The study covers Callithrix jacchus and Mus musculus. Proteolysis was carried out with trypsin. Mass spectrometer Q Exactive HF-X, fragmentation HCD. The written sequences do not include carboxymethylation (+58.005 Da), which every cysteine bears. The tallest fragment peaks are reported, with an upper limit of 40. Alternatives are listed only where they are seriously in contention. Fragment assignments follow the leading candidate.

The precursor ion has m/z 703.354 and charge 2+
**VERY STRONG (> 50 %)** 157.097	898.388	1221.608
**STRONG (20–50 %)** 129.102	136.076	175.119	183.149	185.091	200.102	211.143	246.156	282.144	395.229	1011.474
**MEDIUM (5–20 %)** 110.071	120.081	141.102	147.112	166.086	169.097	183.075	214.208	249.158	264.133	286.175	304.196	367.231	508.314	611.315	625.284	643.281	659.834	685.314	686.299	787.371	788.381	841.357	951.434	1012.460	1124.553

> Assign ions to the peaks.
175.119 -> y1, 625.284 -> y5, 841.357 -> y7, 898.388 -> y8, 1011.474 -> y9, 1124.553 -> y10, 1221.608 -> y11, 611.315 -> y11^2, 659.834 -> y12^2, 185.091 -> b2, 282.144 -> b3, 395.229 -> b4, 508.314 -> b5, 264.133 -> b3-H2O, 157.097 -> a2, 367.231 -> a4, 183.149 -> internal PL-CO, 211.143 -> internal PL, 136.076 -> Y immonium

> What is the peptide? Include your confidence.
SPPLIGSESAYER
Chance of being right: 99%